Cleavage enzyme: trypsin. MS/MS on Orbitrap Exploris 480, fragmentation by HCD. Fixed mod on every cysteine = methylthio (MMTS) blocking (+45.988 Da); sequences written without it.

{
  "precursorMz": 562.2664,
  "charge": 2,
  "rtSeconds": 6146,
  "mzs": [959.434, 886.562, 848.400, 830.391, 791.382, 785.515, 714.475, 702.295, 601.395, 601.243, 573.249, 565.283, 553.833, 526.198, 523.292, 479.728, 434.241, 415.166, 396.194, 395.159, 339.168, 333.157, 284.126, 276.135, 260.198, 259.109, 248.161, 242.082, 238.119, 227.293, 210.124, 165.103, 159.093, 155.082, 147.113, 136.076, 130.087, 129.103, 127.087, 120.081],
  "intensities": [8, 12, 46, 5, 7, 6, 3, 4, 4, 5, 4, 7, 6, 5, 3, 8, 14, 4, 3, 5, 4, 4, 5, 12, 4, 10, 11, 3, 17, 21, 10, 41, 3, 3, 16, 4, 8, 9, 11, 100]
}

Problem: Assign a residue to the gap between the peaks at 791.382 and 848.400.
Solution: The difference is 57.018, which corresponds to glycine (G), residue mass 57.021.

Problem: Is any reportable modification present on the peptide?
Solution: Modifications to report: none.

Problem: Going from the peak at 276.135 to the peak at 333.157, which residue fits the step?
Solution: With a residue mass of 57.021, glycine (G) matches the gap of 57.022.

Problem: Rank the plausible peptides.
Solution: {"FQGPEMWTK": "firm"}

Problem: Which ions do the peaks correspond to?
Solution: y1 +K at 147.113, y2 +T at 248.161, y3 +W at 434.241, y4 +M at 565.283, y6 +PE at 791.382, y6++ at 396.194, y7 +G at 848.400, b2 +FQ at 276.135, b3 +G at 333.157, y1-H2O at 129.103, y1-NH3 at 130.087, y7-H2O at 830.391, y8-NH3 at 959.434, y8-H2O++ at 479.728, b2-NH3 at 259.109, int GP-CO at 127.087, int GP at 155.082, int GPE at 284.126, int GPEM at 415.166, imm. F at 120.081, imm. W at 159.093

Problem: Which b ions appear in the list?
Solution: b2 and b3.

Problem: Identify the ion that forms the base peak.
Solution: m/z 120.081 represents imm. F, namely the immonium ion of phenylalanine.

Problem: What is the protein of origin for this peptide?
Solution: Hsp70-Hsp90 organizing protein 1 (HOP1, Q9LNB6), residues 131 to 139; it is shared, with other genes numbering 1.

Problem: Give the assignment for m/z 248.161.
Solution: m/z 248.161 is y2: the last 2 residues (TK), charge 1+.